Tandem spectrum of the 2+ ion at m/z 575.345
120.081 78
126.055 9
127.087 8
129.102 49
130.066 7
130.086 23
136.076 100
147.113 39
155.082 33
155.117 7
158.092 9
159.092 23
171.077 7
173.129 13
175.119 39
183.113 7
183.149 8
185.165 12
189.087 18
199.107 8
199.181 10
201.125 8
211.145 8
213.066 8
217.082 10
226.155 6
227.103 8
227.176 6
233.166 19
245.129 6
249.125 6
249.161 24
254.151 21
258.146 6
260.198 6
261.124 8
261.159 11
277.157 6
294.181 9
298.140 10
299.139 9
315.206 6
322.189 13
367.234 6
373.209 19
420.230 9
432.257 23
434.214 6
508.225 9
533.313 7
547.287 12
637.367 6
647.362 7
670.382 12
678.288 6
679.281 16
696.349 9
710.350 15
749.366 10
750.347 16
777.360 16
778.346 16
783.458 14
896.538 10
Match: [Delta:H(2)C(2)]-AGVIIHLC[Carbamidomethyl]LK, 0.80; or another sequence or form, 0.20
Precursor neutral mass: 1148.675 Da
Peaks accounted for:
120.081 78 ?
126.055 9 ?
127.087 8 a2
129.102 49 y1-H2O
130.066 7 ?
130.086 23 y1-NH3
136.076 100 ?
147.113 39 y1
155.082 33 b2
155.117 7 ?
158.092 9 ?
159.092 23 ?
171.077 7 ?
173.129 13 ?
175.119 39 ?
183.113 7 ?
183.149 8 ?
185.165 12 ?
189.087 18 ?
199.107 8 ?
199.181 10 ?
201.125 8 ?
211.145 8 ?
213.066 8 ?
217.082 10 ?
226.155 6 a3
227.103 8 ?
227.176 6 ?
233.166 19 ?
245.129 6 ?
249.125 6 ?
249.161 24 ?
254.151 21 b3
258.146 6 ?
260.198 6 y2
261.124 8 ?
261.159 11 ?
277.157 6 ?
294.181 9 ?
298.140 10 ?
299.139 9 ?
315.206 6 ?
322.189 13 ?
367.234 6 b4
373.209 19 ?
420.230 9 y3
432.257 23 ?
434.214 6 ?
508.225 9 ?
533.313 7 y4
547.287 12 ?
637.367 6 ?
647.362 7 ?
670.382 12 y5
678.288 6 ?
679.281 16 ?
696.349 9 ?
710.350 15 ?
749.366 10 ?
750.347 16 ?
777.360 16 ?
778.346 16 ?
783.458 14 y6
896.538 10 y7

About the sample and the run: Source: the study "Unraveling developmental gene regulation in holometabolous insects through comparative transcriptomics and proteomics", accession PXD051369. The sample was prepared from Bombyx mori. Sample details: material: whole animal; time: egg, freshly laid (white); stage: egg. Enzyme used for proteolysis: trypsin. The spectra come from Orbitrap Exploris 480, and fragmentation was by HCD.